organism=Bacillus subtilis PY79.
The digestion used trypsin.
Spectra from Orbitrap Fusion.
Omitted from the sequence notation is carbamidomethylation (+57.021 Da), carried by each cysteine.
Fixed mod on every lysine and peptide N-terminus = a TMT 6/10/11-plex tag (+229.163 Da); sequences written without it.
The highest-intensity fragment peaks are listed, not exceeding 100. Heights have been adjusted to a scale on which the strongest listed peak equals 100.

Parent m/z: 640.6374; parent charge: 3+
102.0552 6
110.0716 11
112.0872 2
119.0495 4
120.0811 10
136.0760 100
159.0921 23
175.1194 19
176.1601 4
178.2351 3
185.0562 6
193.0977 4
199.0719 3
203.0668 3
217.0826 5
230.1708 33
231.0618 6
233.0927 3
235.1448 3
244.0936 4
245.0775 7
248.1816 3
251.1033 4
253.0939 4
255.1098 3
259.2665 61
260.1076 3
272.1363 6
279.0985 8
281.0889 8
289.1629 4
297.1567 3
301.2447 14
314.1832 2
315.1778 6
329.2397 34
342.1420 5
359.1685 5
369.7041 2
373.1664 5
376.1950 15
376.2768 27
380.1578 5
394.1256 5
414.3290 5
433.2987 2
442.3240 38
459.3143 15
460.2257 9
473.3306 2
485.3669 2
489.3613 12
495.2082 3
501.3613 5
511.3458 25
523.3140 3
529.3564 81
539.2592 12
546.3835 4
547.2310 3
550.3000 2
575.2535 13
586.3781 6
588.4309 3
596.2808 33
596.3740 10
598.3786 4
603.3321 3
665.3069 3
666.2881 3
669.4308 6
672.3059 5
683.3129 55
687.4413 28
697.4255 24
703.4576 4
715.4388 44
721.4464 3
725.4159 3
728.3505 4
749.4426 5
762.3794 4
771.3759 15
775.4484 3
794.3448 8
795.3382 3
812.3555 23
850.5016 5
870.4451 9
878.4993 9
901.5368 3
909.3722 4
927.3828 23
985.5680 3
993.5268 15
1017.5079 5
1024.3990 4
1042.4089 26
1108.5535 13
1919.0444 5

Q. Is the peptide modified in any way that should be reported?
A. Yes. Reportable: deamidation on N7.

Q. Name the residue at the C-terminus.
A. Arginine [R].

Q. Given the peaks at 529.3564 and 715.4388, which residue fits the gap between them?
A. The gap equals 186.0824 and corresponds to tryptophan (W), which has a residue mass of 186.0793.

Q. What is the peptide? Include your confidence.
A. VISWYDN(deam)ESGYSNR
Estimated probability: 99%

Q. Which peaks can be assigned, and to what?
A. 102.0552 -> immonium E | 112.0872 -> immonium R-NH3 | 136.0760 -> immonium Y | 159.0921 -> immonium W | 175.1194 -> y1+ | 199.0719 -> internal ES-H2O | 203.0668 -> internal DN(deam)-CO | 217.0826 -> internal ES | 230.1708 -> intact tag | 231.0618 -> internal DN(deam) | 233.0927 -> internal YS-H2O | 245.0775 -> internal N(deam)E | 251.1033 -> internal YS | 272.1363 -> y2-NH3+ | 279.0985 -> internal YD | 289.1629 -> y2+ | 301.2447 -> a1+ | 329.2397 -> b1+ | 359.1685 -> y3-NH3+ | 376.1950 -> y3+ | 394.1256 -> internal YDN(deam) | 414.3290 -> a2+ | 442.3240 -> b2+ | 501.3613 -> a3+ | 511.3458 -> b3-H2O+ | 529.3564 -> b3+ | 539.2592 -> y4+ | 596.2808 -> y5+ | 665.3069 -> y6-H2O+ | 666.2881 -> y6-NH3+ | 683.3129 -> y6+ | 687.4413 -> a4+ | 697.4255 -> b4-H2O+ | 715.4388 -> b4+ | 794.3448 -> y7-H2O+ | 812.3555 -> y7+ | 850.5016 -> a5+ | 878.4993 -> b5+ | 909.3722 -> y8-H2O+ | 927.3828 -> y8+ | 993.5268 -> b6+ | 1024.3990 -> y9-H2O+ | 1042.4089 -> y9+ | 1108.5535 -> b7+